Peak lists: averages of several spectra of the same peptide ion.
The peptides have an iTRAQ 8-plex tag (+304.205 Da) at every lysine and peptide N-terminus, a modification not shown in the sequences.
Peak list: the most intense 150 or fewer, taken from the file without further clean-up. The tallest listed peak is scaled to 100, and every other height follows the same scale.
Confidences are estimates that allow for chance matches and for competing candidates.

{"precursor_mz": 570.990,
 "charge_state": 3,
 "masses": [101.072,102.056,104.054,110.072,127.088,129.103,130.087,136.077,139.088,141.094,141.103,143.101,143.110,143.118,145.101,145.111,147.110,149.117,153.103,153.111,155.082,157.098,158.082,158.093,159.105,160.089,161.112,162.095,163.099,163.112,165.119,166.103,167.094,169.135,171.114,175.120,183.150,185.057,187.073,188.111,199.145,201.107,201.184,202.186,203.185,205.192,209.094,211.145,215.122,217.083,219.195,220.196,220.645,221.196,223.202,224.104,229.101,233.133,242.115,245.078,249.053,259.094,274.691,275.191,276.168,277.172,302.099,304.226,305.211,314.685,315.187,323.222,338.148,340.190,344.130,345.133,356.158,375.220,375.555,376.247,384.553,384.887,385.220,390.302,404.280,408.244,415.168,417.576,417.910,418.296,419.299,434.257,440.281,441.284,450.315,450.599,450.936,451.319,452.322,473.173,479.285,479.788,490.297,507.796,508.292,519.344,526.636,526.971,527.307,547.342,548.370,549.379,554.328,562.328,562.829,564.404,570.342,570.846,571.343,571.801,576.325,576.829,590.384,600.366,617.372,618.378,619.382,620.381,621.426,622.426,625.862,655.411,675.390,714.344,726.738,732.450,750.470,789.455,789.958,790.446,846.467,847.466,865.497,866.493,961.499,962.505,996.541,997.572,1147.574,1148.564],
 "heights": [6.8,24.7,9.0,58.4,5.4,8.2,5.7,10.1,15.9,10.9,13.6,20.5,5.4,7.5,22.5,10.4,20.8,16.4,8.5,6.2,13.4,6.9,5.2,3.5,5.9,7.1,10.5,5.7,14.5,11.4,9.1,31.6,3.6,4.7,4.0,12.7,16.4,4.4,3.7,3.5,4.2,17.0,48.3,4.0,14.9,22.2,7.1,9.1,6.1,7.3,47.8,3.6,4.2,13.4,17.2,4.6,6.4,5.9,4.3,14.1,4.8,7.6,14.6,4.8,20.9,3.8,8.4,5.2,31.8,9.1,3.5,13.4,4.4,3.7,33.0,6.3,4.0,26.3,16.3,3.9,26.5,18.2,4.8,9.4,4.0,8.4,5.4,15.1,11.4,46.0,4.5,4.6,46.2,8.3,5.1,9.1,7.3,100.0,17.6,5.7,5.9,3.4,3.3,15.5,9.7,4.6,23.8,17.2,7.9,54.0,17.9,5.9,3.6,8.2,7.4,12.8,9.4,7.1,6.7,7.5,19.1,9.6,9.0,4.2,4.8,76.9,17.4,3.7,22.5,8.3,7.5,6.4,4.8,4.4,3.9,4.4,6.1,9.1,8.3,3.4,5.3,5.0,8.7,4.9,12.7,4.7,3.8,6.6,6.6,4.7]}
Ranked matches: {"IEAPMDEGLK": "99%"}
Modifications: only the fixed ones; Elemental formula: C61[13C]14H127N17[15N]2O23S; Calculated mass: 1709.9483 Da; Organism: Escherichia coli; Order not shown by the fragments: none
Fragment ions:
102.06 immonium E
104.05 immonium M
302.10 int DEG
305.21 cleaved tag
344.13 int PMD
345.13 int PMD iso1
390.30 a1
415.17 int APMD
418.30 b1
419.30 b1 iso1
451.32 y1
452.32 y1 iso1
473.17 int PMDE
519.34 a2
547.34 b2
564.40 y2
590.38 a3
600.37 b3-H2O
618.38 b3
619.38 b3 iso1
620.38 b3 iso2
621.43 y3
622.43 y3 iso1
732.45 y4-H2O
750.47 y4
846.47 b5
847.47 b5 iso1
865.50 y5
866.49 y5 iso1
961.50 b6
962.51 b6 iso1
996.54 y6
1147.57 b8
1148.56 b8 iso1

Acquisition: Sample from Escherichia coli. Fragmentation technique: HCD.